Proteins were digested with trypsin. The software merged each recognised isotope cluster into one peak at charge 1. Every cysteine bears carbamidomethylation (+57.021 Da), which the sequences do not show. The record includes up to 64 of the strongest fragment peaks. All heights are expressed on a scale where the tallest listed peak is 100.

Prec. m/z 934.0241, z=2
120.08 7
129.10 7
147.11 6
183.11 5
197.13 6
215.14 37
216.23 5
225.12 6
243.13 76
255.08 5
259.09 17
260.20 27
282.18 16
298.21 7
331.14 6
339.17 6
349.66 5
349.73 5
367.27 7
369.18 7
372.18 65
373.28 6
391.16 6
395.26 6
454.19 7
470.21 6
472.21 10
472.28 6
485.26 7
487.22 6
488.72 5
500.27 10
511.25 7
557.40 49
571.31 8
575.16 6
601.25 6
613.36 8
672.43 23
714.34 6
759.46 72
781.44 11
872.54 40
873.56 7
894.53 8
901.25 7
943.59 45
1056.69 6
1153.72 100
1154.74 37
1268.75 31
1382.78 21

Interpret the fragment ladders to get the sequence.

With m/z 934.0241 and charge 2+, the precursor has a neutral mass of 1866.034 Da.

y ladder, read from the C-terminal end, beginning with water plus a proton (19.018):
y1 147.11: +128.09 = K
y2 260.20: +113.09 = L/I
y3 373.28: +113.08 = L/I
y5 557.40: +184.12 = a gap that fits A + L/I (order open)
y6 672.43: +115.03 = maybe D
y7 759.46: +87.03 = S
y8 872.54: +113.08 = L/I
y9 943.59: +71.05 = A
y11 1153.72: +210.13 = a gap that fits L/I + P (order open)
y12 1268.75: +115.03 = D
y13 1382.78: +114.03 = N
The last y ion falls 484.26 short of MH+, which corresponds to an unresolved gap

b ladder from the N-terminus, baseline proton = 1.007:
b2 243.13: +242.12 = a gap that fits E + L/I, or K + N (order open)
b3 372.18: +129.05 = E
b4 485.26: +113.08 = L/I
b6 714.34: +229.08 = a gap that fits D + N (order open)

From these steps alone: (242.12 Da)ELND(210.13 Da)ALS(115.03 Da)(184.12 Da)LLK. Any L could be I.

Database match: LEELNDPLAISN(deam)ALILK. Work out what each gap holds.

- LE: calculated 242.127, observed 242.12
- PL: calculated 210.137, observed 210.13
- N(deam): calculated 115.027, observed 115.03
- AL: calculated 184.121, observed 184.12
The peptide's calculated mass is 1866.035 Da.

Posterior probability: 99%
Fragment assignments: 129.10 = y1-H2O | 147.11 = y1 | 215.14 = a2 | 225.12 = b2-H2O | 243.13 = b2 | 259.09 = internal EE | 260.20 = y2 | 282.18 = internal PLA | 298.21 = internal LAI | 372.18 = b3 | 373.28 = y3 | 395.26 = internal PLAI | 472.21 = internal ELND | 485.26 = b4 | 557.40 = y5 | 672.43 = y6 | 714.34 = b6 | 759.46 = y7 | 872.54 = y8 | 943.59 = y9 | 1153.72 = y11 | 1268.75 = y12 | 1382.78 = y13